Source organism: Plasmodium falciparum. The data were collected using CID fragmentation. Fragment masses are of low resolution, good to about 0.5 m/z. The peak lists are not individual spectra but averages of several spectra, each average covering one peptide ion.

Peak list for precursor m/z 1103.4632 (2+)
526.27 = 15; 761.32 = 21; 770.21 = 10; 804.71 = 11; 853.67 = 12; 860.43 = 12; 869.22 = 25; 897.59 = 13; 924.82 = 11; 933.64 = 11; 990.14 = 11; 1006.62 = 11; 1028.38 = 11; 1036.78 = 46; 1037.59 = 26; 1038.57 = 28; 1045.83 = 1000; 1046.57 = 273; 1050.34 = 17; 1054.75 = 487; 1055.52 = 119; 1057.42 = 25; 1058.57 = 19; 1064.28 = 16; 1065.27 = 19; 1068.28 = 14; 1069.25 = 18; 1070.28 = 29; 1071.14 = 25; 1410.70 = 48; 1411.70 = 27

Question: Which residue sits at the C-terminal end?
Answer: Arginine, symbol R.

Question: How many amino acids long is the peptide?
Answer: 17 residues.

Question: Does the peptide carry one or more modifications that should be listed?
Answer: Yes, modified as follows: phosphorylation on S5 and carbamidomethylation on C10.

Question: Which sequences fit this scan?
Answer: ELEES[Phospho]QPQKC[Carbamidomethyl]LEEGMYR, almost certain

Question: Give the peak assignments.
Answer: 1054.75 p-H3PO4 2+; 1057.42 y8; 1058.57 y8 isotope; 1410.70 y11; 1411.70 y11 isotope